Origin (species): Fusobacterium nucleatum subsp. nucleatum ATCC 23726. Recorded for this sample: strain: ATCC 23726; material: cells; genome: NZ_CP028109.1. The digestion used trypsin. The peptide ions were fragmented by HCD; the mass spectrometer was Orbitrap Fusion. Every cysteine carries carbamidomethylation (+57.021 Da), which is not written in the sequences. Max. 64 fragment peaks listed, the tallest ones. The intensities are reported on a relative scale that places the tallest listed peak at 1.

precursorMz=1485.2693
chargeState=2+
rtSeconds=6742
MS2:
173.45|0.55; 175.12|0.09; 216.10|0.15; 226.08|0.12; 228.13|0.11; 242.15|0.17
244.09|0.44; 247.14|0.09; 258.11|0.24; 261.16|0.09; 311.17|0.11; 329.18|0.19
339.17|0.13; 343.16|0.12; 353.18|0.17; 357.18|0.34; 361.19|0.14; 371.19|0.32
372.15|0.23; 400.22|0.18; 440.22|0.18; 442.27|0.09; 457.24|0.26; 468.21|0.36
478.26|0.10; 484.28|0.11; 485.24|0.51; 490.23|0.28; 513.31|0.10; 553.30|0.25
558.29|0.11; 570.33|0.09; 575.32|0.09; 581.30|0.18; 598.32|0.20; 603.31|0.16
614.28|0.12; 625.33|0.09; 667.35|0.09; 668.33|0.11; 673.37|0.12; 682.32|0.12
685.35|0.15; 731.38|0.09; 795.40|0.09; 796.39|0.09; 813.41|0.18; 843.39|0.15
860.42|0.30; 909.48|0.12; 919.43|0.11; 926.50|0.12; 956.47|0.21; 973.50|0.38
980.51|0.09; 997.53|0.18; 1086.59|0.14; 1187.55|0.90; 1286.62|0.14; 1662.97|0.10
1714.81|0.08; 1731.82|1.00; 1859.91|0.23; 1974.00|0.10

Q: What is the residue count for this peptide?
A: Length: 27 residues.

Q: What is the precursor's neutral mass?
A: 2968.524 Da, i.e. (m/z − 1.00728) × 2.

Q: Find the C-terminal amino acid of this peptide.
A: Residue: arginine (R).

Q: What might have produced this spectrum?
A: GAENILSQIAIKPGQYVPGNMYFTTTR
Estimated confidence: high

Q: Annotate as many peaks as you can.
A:
mz,ion
175.12,y1+
478.26,y4+
625.33,y5+
919.43,y7+
1187.55,y10+
1286.62,y11+
1731.82,y15+
1859.91,y16+
258.11,b3+
372.15,b4+
485.24,b5+
598.32,b6+
685.35,b7+
813.41,b8+
926.50,b9+
997.53,b10+
1714.81,y15-NH3+
468.21,b5-NH3+
581.30,b6-NH3+
667.35,b7-H2O+
668.33,b7-NH3+
795.40,b8-H2O+
796.39,b8-NH3+
909.48,b9-NH3+
980.51,b10-NH3+
457.24,a5+
570.33,a6+
216.10,internal SQ
226.08,internal EN-H2O
228.13,internal NI
242.15,internal QI
244.09,internal EN
311.17,internal LSQ-H2O
329.18,internal LSQ
339.17,internal ENI-H2O
357.18,internal ENI
400.22,internal SQIA
442.27,internal ILSQ

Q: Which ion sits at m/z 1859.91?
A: That's y16+ at m/z 1859.91, in other words the last 16 residues (KPGQYVPGNMYFTTTR), charge 1+.

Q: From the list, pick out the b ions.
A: b3, b4, b5, b6, b7, b8, b9 and b10.

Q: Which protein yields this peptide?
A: Tyrosine phenol-lyase (tpl, Q8RHM6), residues 104 to 130.